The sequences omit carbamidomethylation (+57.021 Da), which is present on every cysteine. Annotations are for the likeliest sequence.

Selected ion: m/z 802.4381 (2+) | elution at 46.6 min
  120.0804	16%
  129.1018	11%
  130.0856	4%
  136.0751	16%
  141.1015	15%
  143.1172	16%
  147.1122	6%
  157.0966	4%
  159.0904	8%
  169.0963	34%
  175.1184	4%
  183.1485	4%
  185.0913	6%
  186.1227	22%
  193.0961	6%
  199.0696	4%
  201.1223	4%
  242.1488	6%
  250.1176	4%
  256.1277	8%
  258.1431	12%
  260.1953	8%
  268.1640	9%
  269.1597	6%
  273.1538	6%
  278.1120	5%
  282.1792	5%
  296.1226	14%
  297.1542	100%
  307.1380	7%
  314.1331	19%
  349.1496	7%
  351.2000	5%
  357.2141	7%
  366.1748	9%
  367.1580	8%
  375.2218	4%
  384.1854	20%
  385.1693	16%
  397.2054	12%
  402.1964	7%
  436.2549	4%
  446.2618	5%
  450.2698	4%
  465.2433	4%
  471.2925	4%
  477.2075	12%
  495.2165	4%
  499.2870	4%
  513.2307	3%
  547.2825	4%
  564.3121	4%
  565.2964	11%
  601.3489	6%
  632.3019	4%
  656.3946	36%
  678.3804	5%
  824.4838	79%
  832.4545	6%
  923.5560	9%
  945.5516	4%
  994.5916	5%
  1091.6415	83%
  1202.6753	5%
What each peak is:
y1-H2O	129.1018
y1-NH3	130.0856
internal-PA-CO	141.1015
y1	147.1122
internal-SP-CO	157.0966
internal-PA	169.0963
internal-SP	185.0913
b2-H2O	199.0696
internal-SPA	256.1277
y2	260.1953
internal-PAV	268.1640
internal-APL	282.1792
b3-H2O	296.1226
internal-PAQ	297.1542
b3	314.1331
y3-H2O	357.2141
b4-H2O	367.1580
y3	375.2218
internal-SPAQ	384.1854
b4	385.1693
internal-PLAD	397.2054
internal-PAVPA	436.2549
y4	446.2618
internal-PAPLA	450.2698
internal-PAQPA	465.2433
b5-H2O	495.2165
b5	513.2307
internal-PAQPAV	564.3121
internal-PAPLAD	565.2964
y12-H2O(2+)	601.3489
y6	656.3946
y8	824.4838
y9	923.5560
y10	994.5916
y11	1091.6415
y12-NH3	1202.6753
Ranked matches:
1. [+42.0106]-SSPAQPAVPAPLADLK (very strong)
Molecular formula: C72H118N18O23; Calculated mass: 1602.8617 Da; Precursor error: -0.0 ppm; Intensity explained: 73%; Precursor neutral mass: 1602.862 Da; Stretches of unproven order: S1-P3, P9-A10, P11-L12

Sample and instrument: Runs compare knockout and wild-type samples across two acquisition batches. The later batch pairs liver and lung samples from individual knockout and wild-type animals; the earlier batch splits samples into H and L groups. Conditions of this sample: material: liver. Peptides were produced with trypsin as the protease. Tandem mass spectra were obtained by HCD.